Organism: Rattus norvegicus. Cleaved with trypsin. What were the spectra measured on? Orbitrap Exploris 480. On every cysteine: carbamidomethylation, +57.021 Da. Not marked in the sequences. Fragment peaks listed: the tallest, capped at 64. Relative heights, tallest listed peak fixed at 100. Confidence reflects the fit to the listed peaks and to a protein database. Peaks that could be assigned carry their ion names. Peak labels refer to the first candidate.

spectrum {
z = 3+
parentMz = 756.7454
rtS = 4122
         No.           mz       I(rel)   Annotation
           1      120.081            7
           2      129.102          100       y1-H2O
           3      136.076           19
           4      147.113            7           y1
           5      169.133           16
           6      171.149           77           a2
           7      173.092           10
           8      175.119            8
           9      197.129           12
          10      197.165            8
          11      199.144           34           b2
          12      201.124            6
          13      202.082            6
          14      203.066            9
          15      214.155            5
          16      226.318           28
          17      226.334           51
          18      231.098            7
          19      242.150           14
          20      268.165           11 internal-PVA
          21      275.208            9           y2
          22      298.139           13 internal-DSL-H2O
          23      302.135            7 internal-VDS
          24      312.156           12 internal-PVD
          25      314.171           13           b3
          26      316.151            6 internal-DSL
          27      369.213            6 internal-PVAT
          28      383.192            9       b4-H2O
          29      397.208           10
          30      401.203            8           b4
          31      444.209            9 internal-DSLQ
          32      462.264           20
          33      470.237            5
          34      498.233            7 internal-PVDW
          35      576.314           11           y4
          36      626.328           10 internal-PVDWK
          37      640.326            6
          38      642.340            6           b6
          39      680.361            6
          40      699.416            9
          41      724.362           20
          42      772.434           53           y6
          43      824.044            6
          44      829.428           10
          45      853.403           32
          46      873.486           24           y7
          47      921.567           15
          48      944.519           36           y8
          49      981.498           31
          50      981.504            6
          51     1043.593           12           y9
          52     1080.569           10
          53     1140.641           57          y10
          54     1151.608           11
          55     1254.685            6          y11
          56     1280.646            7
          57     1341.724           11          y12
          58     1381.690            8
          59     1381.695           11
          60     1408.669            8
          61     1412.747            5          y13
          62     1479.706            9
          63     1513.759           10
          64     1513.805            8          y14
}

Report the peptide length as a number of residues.
21 residues in total.

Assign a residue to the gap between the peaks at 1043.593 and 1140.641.
Gap: 97.048 | Match: proline (P) | Residue mass: 97.053

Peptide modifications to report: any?
Nope.

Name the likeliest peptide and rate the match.
- VVDSLQLTASNPVATPVDWKK [confident, 99%]
Likely interfering peptide: KLLEAHEEQNSEAYTEAVKEFDSISR (4+, m/z 756.62): y1 175.12, y4 462.26, y6 724.36, y7 853.40, y8 981.50, y9 1080.57, y10 1151.61, y11 1280.65, y12 1381.70, b12 1408.67, b13 1479.71